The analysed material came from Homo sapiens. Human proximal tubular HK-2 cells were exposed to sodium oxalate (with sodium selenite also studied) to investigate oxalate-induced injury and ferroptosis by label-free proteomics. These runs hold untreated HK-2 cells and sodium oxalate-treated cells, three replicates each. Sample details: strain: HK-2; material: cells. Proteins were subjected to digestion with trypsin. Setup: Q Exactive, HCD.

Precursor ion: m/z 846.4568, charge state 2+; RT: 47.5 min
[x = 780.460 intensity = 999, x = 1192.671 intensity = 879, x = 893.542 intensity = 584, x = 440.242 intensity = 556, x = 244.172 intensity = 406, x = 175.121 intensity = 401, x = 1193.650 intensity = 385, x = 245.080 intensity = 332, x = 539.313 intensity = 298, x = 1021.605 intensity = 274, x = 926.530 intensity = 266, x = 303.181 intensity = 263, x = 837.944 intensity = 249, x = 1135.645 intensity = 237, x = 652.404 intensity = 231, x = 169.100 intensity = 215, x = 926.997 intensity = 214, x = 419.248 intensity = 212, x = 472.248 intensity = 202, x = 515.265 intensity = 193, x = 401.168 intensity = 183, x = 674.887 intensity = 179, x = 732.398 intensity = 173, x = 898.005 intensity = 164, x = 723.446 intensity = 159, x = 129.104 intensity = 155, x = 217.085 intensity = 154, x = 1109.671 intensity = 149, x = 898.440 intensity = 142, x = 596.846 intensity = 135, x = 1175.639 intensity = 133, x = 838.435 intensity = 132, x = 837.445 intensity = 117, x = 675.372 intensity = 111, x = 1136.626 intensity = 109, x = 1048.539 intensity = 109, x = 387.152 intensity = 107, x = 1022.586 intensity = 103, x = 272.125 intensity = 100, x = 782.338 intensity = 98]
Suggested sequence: LDDGVGNQLGALVHQR
Reliability: near certain, 99%
Chemical formula: C71H118N24O24 | Calculated monoisotopic mass: 1690.8751 Da | Precursor mass error: +14.2 ppm | Backbone bonds with an ion: 13 of 15 | Organism: Homo sapiens | Precursor neutral mass: 1690.899 Da | Peptide ends: one end was not made by the enzyme
Interpreted peaks: 780.460 -> y7, 1192.671 -> y11, 893.542 -> y8, 440.242 -> y3, 175.121 -> y1, 539.313 -> y4, 1021.605 -> y9, 303.181 -> y2, 837.944 -> precursor-NH3(2+), 1135.645 -> y10, 652.404 -> y5, 401.168 -> b4, 674.887 -> y13(2+), 732.398 -> y14(2+), 596.846 -> y11(2+), 1175.639 -> y11-NH3, 837.445 -> precursor-H2O(2+), 782.338 -> b8-NH3